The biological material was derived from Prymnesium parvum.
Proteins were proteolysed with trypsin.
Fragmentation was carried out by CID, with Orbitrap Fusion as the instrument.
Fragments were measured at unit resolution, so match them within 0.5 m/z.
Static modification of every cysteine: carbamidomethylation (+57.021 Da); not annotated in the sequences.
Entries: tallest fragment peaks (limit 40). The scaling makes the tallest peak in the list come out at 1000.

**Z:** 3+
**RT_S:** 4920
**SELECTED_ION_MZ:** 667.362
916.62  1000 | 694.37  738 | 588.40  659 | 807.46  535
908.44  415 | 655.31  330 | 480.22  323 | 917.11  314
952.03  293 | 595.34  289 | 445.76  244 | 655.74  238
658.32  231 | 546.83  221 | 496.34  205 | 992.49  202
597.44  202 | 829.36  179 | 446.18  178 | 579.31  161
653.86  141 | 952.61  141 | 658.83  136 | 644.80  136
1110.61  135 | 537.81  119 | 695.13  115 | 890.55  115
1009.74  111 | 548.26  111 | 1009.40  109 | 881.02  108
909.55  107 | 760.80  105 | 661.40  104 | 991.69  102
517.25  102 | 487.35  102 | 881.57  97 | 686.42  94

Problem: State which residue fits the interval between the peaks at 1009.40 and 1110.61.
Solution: Gap 101.21: threonine (T), residue mass 101.05.

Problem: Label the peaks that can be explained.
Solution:
* 480.22 = y4
* 595.34 = y5 +D
* 694.37 = y6 +V
* 807.46 = y7 +I
* 908.44 = y8 +T
* 1009.40 = y9 +T
* 1110.61 = y10 +T
* 881.02 = y16^2
* 916.62 = y17^2 +A
* 952.03 = y18^2 +A
* 890.55 = b9
* 445.76 = b9^2
* 991.69 = b10 +T
* 597.44 = b12^2 +TT
* 653.86 = b13^2 +I
* 992.49 = y9-17
* 487.35 = b10-18^2
* 537.81 = b11-18^2
* 496.34 = b10^2 or y9-18^2
* 546.83 = b11^2 or y10-18^2
* 909.55 = y8 M+1

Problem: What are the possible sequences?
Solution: PAAGQRPVLTTTIVDGFEK 99%

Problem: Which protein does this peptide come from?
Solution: AMP-dependent synthetase/ligase domain-containing protein (AB1Y20_002949, A0AB34JAL9), residues 47 to 65.

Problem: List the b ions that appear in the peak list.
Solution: b9, b10, b12 and b13.

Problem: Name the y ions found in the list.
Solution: y4, y5, y6, y7, y8, y9, y10, y16, y17 and y18.

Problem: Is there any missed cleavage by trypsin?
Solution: No, none.